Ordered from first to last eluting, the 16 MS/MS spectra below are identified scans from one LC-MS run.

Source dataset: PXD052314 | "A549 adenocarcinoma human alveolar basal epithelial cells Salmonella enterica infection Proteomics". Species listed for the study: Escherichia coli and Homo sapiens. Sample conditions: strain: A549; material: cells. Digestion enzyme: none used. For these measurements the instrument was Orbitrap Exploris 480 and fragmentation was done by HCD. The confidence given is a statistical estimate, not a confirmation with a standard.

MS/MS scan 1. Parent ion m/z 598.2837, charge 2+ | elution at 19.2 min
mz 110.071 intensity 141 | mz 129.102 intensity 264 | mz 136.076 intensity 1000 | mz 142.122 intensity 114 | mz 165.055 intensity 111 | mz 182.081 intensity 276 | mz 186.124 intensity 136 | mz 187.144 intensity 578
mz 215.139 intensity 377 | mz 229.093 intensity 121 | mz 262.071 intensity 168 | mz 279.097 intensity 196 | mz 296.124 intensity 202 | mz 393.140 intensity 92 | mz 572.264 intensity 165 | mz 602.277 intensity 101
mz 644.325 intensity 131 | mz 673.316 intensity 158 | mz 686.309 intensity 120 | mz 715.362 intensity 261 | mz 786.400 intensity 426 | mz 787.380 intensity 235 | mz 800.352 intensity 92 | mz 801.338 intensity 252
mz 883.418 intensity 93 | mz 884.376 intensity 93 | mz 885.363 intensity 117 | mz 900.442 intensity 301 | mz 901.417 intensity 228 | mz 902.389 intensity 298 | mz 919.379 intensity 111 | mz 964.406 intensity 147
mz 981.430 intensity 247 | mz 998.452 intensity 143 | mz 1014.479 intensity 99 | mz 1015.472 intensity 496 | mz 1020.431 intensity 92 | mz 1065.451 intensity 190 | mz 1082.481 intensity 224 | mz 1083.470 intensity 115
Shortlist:
* ITGKEDAANNY | very strong
Modifications: none | Calculated monoisotopic mass: 1194.5517 Da
Fragment annotation: [(182.081, "y1"), (296.124, "y2"), (981.430, "y9"), (1082.481, "y10"), (215.139, "b2"), (644.325, "b6"), (715.362, "b7"), (786.400, "b8"), (900.442, "b9"), (1014.479, "b10"), (279.097, "y2-NH3"), (393.140, "y3-NH3"), (964.406, "y9-NH3"), (1065.451, "y10-NH3"), (883.418, "b9-NH3"), (187.144, "a2"), (186.124, "internal GK"), (229.093, "internal NN"), (136.076, "immonium Y")]

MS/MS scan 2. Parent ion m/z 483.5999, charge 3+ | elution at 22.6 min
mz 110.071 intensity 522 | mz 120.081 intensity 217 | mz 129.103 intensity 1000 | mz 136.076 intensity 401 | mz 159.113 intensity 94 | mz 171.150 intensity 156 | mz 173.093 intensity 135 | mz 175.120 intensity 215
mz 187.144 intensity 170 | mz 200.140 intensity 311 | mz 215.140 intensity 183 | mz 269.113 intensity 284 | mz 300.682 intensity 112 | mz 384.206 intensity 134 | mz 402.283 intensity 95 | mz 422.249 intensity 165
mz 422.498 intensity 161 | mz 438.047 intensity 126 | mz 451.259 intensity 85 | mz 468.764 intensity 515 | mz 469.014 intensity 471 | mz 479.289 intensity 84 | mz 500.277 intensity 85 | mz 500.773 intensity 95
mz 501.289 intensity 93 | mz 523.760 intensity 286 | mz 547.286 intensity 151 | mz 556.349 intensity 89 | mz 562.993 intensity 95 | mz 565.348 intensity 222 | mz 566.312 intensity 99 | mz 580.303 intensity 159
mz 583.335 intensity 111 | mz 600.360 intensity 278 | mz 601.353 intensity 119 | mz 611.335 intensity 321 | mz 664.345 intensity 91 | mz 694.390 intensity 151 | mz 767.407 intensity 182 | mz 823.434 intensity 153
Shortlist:
* NLKAAQEEYVKR | very strong
Modifications: none | Calculated monoisotopic mass: 1447.7783 Da
Fragment annotation: [(175.120, "y1"), (402.283, "y3"), (565.348, "y4"), (694.390, "y5"), (823.434, "y6"), (547.286, "y9 2+"), (611.335, "y10 2+"), (200.140, "a2"), (136.076, "immonium Y")]

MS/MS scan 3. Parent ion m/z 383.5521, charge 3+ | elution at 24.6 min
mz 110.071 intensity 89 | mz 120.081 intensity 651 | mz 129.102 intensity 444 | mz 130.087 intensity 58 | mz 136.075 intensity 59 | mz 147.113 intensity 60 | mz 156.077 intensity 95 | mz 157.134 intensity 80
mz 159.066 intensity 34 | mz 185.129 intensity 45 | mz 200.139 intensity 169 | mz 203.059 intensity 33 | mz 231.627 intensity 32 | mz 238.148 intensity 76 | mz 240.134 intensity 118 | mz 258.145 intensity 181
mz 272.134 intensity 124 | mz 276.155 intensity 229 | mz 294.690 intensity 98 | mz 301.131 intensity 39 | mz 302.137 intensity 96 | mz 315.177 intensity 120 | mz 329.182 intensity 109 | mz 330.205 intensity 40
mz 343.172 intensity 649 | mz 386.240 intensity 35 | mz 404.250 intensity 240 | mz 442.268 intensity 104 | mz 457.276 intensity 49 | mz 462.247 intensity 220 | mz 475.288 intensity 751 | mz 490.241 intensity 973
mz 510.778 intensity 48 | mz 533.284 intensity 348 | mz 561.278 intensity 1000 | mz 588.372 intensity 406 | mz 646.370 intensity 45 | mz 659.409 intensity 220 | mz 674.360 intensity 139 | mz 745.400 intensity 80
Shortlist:
* RDAFALAKEK | very strong
Modifications: none | Calculated monoisotopic mass: 1147.6350 Da
Fragment annotation: [(147.113, "y1"), (276.155, "y2"), (404.250, "y3"), (475.288, "y4"), (238.148, "y4 2+"), (588.372, "y5"), (294.690, "y5 2+"), (659.409, "y6"), (330.205, "y6 2+"), (272.134, "b2"), (343.172, "b3"), (490.241, "b4"), (561.278, "b5"), (674.360, "b6"), (745.400, "b7"), (129.102, "y1-H2O"), (130.087, "y1-NH3"), (258.145, "y2-H2O"), (386.240, "y3-H2O"), (457.276, "y4-H2O"), (315.177, "a3"), (462.247, "a4"), (533.284, "a5"), (646.370, "a6"), (157.134, "internal AL-CO"), (185.129, "internal AL"), (200.139, "internal AK"), (329.182, "internal AKE"), (442.268, "internal LAKE"), (120.081, "immonium F")]

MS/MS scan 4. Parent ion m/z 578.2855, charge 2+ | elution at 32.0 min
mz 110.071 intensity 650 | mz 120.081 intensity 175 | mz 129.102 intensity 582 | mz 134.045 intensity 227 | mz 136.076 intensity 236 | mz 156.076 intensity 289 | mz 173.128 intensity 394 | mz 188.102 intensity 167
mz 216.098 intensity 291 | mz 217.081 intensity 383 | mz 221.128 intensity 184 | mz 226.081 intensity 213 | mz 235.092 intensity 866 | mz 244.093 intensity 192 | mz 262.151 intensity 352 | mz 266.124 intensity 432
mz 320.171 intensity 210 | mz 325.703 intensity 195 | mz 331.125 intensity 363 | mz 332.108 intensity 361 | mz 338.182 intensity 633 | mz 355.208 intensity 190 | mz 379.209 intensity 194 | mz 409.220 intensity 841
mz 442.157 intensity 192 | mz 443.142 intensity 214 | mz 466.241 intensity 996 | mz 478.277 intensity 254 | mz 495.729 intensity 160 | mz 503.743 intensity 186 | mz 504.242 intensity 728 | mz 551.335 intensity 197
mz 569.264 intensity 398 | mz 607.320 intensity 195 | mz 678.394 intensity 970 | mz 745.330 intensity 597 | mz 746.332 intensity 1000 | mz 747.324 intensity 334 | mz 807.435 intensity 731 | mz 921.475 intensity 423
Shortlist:
* SIHQLVENTD | very strong
Modifications: none | Calculated monoisotopic mass: 1154.5568 Da
Fragment annotation: [(134.045, "y1"), (235.092, "y2"), (338.182, "b3"), (466.241, "b4"), (678.394, "b6"), (807.435, "b7"), (921.475, "b8"), (217.081, "y2-H2O"), (331.125, "y3-H2O"), (332.108, "y3-NH3"), (320.171, "b3-H2O"), (173.128, "a2"), (188.102, "internal NT-CO"), (216.098, "internal NT"), (226.081, "internal EN-H2O"), (244.093, "internal EN"), (266.124, "internal HQ"), (379.209, "internal IHQ"), (478.277, "internal HQLV"), (110.071, "immonium H")]

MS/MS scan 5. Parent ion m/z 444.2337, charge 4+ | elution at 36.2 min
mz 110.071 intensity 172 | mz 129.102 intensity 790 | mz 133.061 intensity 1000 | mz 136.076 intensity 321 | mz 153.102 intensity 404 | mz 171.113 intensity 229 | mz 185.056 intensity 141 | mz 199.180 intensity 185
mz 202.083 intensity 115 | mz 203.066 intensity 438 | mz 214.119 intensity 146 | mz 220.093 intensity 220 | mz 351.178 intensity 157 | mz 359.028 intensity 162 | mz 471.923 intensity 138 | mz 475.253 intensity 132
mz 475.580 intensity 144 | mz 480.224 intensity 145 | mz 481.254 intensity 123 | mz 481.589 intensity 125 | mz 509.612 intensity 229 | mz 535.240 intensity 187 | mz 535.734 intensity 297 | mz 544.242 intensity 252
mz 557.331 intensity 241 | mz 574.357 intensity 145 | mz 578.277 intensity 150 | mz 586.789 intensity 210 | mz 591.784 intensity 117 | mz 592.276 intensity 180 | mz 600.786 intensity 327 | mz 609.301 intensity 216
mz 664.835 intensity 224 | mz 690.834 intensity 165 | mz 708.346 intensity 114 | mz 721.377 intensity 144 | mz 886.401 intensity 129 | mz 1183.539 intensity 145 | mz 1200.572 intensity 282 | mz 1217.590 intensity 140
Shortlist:
* VNHEKYDNSLKIISN | very strong
Modifications: none | Calculated monoisotopic mass: 1772.9057 Da
Fragment annotation: [(133.061, "y1"), (220.093, "y2"), (574.357, "y5"), (475.253, "y12 3+"), (214.119, "b2"), (351.178, "b3"), (480.224, "b4"), (886.401, "b7"), (544.242, "b9 2+"), (1200.572, "b10"), (600.786, "b10 2+"), (664.835, "b11 2+"), (721.377, "b12 2+"), (481.254, "b12 3+"), (202.083, "y2-H2O"), (203.066, "y2-NH3"), (557.331, "y5-NH3"), (535.240, "b9-H2O 2+"), (535.734, "b9-NH3 2+"), (1183.539, "b10-NH3"), (591.784, "b10-H2O 2+"), (592.276, "b10-NH3 2+"), (110.071, "immonium H"), (136.076, "immonium Y"), (481.589, "b12 3+ iso1")]

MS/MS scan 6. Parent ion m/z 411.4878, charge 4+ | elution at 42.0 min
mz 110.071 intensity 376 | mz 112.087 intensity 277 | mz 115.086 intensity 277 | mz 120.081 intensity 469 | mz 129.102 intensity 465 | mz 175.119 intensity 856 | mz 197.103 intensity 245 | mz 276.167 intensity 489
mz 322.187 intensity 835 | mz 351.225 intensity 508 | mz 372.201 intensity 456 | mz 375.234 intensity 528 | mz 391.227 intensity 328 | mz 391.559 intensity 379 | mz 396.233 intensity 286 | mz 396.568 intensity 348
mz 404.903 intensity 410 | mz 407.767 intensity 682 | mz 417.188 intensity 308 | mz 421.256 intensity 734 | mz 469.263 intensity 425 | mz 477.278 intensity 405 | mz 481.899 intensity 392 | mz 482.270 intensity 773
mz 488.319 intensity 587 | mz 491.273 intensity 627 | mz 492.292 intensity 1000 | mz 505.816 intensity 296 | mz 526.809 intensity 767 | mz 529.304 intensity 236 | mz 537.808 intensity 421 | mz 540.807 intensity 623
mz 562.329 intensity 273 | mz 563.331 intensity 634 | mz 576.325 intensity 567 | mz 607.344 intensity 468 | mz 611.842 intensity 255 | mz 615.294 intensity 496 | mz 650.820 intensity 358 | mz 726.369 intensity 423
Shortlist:
* PRHGRYLTVAAVFR | very strong
Modifications: none | Calculated monoisotopic mass: 1641.9216 Da
Fragment annotation: [(175.119, "y1"), (322.187, "y2"), (421.256, "y3"), (492.292, "y4"), (563.331, "y5"), (491.273, "b8 2+"), (540.807, "b9 2+"), (576.325, "b10 2+"), (611.842, "b11 2+"), (482.270, "b8-H2O 2+"), (110.071, "immonium H"), (112.087, "immonium R-NH3"), (120.081, "immonium F")]

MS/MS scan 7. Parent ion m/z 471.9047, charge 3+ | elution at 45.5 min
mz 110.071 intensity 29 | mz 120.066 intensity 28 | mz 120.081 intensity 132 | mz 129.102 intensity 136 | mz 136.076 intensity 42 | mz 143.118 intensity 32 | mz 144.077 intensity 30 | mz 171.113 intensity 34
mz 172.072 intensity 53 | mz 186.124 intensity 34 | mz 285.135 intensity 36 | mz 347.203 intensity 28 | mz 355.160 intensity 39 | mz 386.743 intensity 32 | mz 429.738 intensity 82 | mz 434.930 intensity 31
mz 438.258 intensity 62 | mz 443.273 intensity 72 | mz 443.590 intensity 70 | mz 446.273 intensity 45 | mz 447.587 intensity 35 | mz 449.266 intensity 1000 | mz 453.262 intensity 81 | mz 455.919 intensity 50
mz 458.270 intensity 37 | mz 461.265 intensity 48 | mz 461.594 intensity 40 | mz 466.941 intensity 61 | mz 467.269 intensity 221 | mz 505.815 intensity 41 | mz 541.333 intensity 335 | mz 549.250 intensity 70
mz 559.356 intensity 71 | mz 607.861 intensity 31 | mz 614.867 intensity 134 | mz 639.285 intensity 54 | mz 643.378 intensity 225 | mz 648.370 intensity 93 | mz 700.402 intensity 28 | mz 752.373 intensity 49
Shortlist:
* FHPEQLITGKED | strong
Modifications: none | Calculated monoisotopic mass: 1412.6936 Da
Fragment annotation: [(549.250, "y5"), (285.135, "b2"), (639.285, "b5"), (752.373, "b6"), (110.071, "immonium H"), (120.081, "immonium F")]

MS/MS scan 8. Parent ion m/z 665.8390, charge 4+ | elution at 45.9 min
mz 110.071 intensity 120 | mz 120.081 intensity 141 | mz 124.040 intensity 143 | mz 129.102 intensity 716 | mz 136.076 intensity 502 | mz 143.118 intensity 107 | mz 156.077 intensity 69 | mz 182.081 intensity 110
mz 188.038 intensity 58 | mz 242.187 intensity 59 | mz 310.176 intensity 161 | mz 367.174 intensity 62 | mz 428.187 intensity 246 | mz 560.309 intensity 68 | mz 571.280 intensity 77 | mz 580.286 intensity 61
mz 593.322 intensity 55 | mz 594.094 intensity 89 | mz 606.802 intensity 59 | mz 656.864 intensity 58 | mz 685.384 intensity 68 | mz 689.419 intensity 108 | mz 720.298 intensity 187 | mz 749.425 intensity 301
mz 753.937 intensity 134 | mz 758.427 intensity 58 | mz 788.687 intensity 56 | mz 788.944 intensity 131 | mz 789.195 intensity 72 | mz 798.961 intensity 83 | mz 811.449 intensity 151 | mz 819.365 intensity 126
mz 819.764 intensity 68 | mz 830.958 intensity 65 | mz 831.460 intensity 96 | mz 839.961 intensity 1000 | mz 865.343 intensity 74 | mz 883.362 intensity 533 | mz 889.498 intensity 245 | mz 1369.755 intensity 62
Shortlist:
* GM[Oxidation]GQKDSYVGDEAQSKRGILTLKY | strong
Modifications: oxidation on M2 | Calculated monoisotopic mass: 2659.3276 Da
Fragment annotation: [(182.081, "y1"), (310.176, "y2"), (689.419, "y12 2+"), (753.937, "y13 2+"), (811.449, "y14 2+"), (839.961, "y15 2+"), (560.309, "y15 3+"), (889.498, "y16 2+"), (720.298, "b7"), (883.362, "b8"), (830.958, "y15-H2O 2+"), (819.365, "b8-CH4SO"), (865.343, "b8-H2O"), (242.187, "internal LK"), (136.076, "immonium Y"), (831.460, "y15-H2O 2+ iso1")]

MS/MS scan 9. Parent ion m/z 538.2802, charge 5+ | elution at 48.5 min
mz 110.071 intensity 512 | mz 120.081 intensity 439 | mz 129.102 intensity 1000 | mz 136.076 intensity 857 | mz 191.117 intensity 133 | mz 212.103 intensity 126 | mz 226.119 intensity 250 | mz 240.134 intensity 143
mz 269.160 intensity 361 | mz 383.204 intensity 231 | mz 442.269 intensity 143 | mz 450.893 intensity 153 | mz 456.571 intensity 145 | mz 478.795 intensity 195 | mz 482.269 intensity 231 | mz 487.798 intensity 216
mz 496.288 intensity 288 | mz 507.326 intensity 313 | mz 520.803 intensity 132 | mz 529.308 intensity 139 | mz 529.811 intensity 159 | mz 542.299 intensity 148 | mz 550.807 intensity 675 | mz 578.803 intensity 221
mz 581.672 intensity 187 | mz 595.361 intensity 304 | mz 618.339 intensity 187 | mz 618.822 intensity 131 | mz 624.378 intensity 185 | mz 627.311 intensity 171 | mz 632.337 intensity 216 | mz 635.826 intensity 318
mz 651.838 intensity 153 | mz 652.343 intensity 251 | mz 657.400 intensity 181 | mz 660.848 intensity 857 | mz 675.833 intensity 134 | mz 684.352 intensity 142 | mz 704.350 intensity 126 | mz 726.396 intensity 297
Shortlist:
* KELAQTTRTAYGPNGMNKMVINHL | strong
Modifications: none | Calculated monoisotopic mass: 2686.3683 Da
Fragment annotation: [(269.160, "y2"), (383.204, "y3"), (496.288, "y4"), (595.361, "y5"), (726.396, "y6"), (578.803, "y10 2+"), (635.826, "y11 2+"), (684.352, "y12 2+"), (456.571, "y12 3+"), (442.269, "b4"), (550.807, "b10 2+"), (632.337, "b11 2+"), (660.848, "b12 2+"), (627.311, "y11-NH3 2+"), (675.833, "y12-NH3 2+"), (704.350, "y13-NH3 2+"), (240.134, "b2-H2O"), (542.299, "b10-NH3 2+"), (651.838, "b12-H2O 2+"), (652.343, "b12-NH3 2+"), (212.103, "internal PN"), (110.071, "immonium H"), (136.076, "immonium Y")]

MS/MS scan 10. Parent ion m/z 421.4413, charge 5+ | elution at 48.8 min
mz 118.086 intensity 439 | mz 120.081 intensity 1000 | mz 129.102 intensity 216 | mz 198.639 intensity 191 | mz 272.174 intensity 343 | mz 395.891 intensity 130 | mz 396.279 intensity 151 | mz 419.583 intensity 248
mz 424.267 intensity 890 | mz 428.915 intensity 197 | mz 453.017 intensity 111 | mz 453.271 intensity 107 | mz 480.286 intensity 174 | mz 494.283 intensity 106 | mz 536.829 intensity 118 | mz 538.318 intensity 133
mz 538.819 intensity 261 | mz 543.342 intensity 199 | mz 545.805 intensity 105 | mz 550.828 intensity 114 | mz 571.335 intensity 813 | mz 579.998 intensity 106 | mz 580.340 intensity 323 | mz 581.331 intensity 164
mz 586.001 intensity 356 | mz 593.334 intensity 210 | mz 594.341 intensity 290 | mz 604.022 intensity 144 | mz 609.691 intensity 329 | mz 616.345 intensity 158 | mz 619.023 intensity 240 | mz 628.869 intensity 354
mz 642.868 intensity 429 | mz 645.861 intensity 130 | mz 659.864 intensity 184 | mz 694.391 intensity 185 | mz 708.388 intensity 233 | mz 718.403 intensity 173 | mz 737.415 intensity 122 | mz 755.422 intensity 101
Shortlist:
* PRAVFPSIVGRPRHQGVMV | strong
Modifications: none | Calculated monoisotopic mass: 2102.1684 Da
Fragment annotation: [(118.086, "y1"), (718.403, "y13 2+"), (424.267, "b4"), (571.335, "b5"), (755.422, "b7"), (586.001, "b16 3+"), (619.023, "b17 3+"), (737.415, "b7-H2O"), (543.342, "a5"), (120.081, "immonium F")]

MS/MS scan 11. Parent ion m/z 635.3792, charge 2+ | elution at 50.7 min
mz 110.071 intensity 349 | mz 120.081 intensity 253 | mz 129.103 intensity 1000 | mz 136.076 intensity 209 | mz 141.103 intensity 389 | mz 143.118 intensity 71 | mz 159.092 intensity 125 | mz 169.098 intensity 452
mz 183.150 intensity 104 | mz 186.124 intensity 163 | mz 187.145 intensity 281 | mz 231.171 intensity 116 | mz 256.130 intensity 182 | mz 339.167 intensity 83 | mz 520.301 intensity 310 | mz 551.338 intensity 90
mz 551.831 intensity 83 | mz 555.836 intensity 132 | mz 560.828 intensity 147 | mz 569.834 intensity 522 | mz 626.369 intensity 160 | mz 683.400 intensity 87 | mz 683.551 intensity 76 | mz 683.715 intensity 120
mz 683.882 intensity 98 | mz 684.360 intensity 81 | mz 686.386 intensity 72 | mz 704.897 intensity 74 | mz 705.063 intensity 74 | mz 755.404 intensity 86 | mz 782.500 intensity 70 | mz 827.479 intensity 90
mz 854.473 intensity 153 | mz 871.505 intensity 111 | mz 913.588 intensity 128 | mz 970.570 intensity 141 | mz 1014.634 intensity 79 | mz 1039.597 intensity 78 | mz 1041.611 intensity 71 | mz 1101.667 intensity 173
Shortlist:
* PASTGAAKAVGKVI | very strong
Modifications: none | Calculated monoisotopic mass: 1268.7452 Da
Fragment annotation: [(231.171, "y2"), (913.588, "y10"), (1014.634, "y11"), (1101.667, "y12"), (551.338, "y12 2+"), (169.098, "b2"), (256.130, "b3"), (755.404, "b9"), (854.473, "b10"), (1039.597, "b12"), (520.301, "b12 2+"), (569.834, "b13 2+"), (339.167, "b4-H2O"), (560.828, "b13-H2O 2+"), (141.103, "a2"), (626.369, "prec-H2O 2+"), (186.124, "internal GK")]

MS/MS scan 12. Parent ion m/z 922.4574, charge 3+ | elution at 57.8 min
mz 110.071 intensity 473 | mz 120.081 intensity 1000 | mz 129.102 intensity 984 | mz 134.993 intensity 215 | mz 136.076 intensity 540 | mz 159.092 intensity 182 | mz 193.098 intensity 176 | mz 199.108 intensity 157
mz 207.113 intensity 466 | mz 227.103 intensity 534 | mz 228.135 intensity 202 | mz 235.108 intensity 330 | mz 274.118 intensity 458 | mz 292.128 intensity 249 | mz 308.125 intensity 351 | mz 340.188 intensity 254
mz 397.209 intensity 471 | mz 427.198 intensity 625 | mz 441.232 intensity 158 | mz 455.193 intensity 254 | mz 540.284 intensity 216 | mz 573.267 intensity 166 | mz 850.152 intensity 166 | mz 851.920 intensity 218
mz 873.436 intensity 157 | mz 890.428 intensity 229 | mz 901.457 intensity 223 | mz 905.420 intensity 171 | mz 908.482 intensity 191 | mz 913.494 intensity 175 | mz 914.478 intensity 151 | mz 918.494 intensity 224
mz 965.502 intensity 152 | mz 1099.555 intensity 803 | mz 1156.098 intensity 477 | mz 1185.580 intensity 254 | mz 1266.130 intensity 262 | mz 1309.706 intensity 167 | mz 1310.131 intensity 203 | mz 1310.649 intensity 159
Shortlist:
* FSGYLGTDQSKWKAYDATHLVKSY | strong
Modifications: none | Calculated monoisotopic mass: 2764.3497 Da
Fragment annotation: [(397.209, "y3"), (199.108, "y3 2+"), (918.494, "y8"), (1099.555, "y19 2+"), (1156.098, "y20 2+"), (1266.130, "y22 2+"), (873.436, "y23 3+"), (235.108, "b2"), (292.128, "b3"), (455.193, "b4"), (274.118, "b3-H2O"), (207.113, "a2"), (427.198, "a4"), (308.125, "internal SGY"), (110.071, "immonium H"), (120.081, "immonium F"), (136.076, "immonium Y"), (159.092, "immonium W")]

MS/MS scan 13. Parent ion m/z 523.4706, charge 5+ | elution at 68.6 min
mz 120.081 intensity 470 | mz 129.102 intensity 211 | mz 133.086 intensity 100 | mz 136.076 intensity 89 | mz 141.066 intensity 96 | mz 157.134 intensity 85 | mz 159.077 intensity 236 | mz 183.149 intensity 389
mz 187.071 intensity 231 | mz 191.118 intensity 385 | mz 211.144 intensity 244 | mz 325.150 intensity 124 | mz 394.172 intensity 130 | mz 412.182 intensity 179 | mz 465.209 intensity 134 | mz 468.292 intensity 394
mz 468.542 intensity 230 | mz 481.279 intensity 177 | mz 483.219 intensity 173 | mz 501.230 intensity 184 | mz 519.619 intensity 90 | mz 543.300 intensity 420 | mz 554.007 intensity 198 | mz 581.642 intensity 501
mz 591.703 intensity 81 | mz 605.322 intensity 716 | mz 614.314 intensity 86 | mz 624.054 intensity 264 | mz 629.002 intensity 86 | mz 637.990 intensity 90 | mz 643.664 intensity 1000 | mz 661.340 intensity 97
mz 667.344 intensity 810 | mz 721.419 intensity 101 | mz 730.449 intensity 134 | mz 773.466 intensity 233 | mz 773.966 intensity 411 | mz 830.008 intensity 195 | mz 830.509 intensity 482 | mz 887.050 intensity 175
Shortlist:
* EAAASALADADADLEERLKNLRRD | strong
Modifications: none | Calculated monoisotopic mass: 2612.3154 Da
Fragment annotation: [(721.419, "y11 2+"), (481.279, "y11 3+"), (519.619, "y12 3+"), (543.300, "y13 3+"), (581.642, "y14 3+"), (605.322, "y15 3+"), (643.664, "y16 3+"), (667.344, "y17 3+"), (501.230, "b6"), (614.314, "b7"), (325.150, "b4-H2O"), (412.182, "b5-H2O"), (483.219, "b6-H2O"), (141.066, "internal AS-H2O"), (159.077, "internal AS"), (187.071, "internal AD")]

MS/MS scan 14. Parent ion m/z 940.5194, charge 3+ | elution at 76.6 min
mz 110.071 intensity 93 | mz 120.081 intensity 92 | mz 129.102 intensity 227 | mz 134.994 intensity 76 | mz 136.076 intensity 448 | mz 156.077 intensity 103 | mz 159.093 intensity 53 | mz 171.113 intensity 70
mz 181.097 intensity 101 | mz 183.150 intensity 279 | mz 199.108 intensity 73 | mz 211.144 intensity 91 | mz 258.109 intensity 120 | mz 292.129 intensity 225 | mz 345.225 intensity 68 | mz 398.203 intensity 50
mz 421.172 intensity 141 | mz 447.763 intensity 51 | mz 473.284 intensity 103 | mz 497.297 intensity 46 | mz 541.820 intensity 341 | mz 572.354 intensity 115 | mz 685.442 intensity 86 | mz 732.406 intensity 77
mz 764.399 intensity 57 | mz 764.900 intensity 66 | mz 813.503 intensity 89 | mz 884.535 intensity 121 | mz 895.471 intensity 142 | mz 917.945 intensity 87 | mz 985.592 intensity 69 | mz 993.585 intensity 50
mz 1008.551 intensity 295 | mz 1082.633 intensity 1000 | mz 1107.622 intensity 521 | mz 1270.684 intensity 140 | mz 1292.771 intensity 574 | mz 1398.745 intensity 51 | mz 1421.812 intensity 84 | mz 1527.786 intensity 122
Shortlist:
* KLAQQYYLVYQEPIPTAQLVQRVA | very strong
Modifications: none | Calculated monoisotopic mass: 2818.5382 Da
Fragment annotation: [(345.225, "y3"), (473.284, "y4"), (572.354, "y5"), (685.442, "y6"), (813.503, "y7"), (884.535, "y8"), (1082.633, "y10"), (541.820, "y10 2+"), (1292.771, "y12"), (1421.812, "y13"), (732.406, "b6"), (895.471, "b7"), (1008.551, "b8"), (1107.622, "b9"), (1270.684, "b10"), (1398.745, "b11"), (1527.786, "b12"), (764.399, "b12 2+"), (171.113, "y2-H2O"), (181.097, "internal PT-H2O"), (183.150, "internal PI-CO"), (199.108, "internal PT"), (211.144, "internal PI"), (258.109, "internal QE"), (292.129, "internal QY"), (398.203, "internal PTAQ"), (421.172, "internal YQE"), (136.076, "immonium Y"), (764.900, "b12 2+ iso1")]

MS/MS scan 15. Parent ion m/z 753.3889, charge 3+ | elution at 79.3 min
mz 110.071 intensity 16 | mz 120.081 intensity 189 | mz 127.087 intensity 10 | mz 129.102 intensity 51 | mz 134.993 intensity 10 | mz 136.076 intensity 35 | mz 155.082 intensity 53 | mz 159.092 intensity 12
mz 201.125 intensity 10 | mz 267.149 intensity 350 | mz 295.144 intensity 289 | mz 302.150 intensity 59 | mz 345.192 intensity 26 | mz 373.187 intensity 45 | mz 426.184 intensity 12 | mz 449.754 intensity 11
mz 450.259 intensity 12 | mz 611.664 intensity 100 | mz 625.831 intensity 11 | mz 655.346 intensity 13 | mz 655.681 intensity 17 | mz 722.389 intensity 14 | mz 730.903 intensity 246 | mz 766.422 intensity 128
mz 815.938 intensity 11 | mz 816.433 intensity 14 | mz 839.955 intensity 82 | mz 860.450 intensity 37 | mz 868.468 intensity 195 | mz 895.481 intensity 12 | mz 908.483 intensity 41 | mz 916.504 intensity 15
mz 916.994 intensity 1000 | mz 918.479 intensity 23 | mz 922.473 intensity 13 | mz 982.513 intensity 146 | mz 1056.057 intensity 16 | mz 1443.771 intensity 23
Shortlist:
* FFMPGFAPLTARGSQQYRAL | strong
Modifications: none | Calculated monoisotopic mass: 2257.1466 Da
Fragment annotation: [(922.473, "y8"), (625.831, "y11 2+"), (730.903, "y13 2+"), (766.422, "y14 2+"), (839.955, "y15 2+"), (868.468, "y16 2+"), (916.994, "y17 2+"), (611.664, "y17 3+"), (982.513, "y18 2+"), (655.346, "y18 3+"), (1056.057, "y19 2+"), (295.144, "b2"), (426.184, "b3"), (1443.771, "y13-NH3"), (722.389, "y13-NH3 2+"), (908.483, "y17-NH3 2+"), (267.149, "a2"), (127.087, "internal PG-CO"), (155.082, "internal PG"), (302.150, "internal PGF"), (373.187, "internal PGFA"), (120.081, "immonium F"), (136.076, "immonium Y"), (655.681, "y18 3+ iso1")]

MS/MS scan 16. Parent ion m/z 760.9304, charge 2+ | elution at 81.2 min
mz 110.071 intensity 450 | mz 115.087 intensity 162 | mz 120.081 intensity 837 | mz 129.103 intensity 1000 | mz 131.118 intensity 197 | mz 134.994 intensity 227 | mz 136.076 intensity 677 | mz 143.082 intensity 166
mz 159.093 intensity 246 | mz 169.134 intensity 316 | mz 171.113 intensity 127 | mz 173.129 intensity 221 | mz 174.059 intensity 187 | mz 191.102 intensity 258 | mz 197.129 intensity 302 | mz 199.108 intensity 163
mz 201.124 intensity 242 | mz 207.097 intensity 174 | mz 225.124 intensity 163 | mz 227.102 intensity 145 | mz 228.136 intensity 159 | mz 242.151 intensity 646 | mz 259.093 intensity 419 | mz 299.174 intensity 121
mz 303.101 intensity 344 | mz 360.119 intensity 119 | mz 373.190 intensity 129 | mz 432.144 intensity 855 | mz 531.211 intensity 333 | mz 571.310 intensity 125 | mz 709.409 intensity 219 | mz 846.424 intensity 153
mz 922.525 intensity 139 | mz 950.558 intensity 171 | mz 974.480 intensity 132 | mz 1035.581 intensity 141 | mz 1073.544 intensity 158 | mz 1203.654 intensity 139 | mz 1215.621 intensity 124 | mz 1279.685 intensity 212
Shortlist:
* LQMITIHLPSPVTA | strong
Modifications: none | Calculated monoisotopic mass: 1519.8432 Da
Fragment annotation: [(191.102, "y2"), (571.310, "y6"), (1035.581, "y10"), (1279.685, "y12"), (242.151, "b2"), (373.190, "b3"), (950.558, "b8"), (225.124, "b2-NH3"), (110.071, "immonium H")]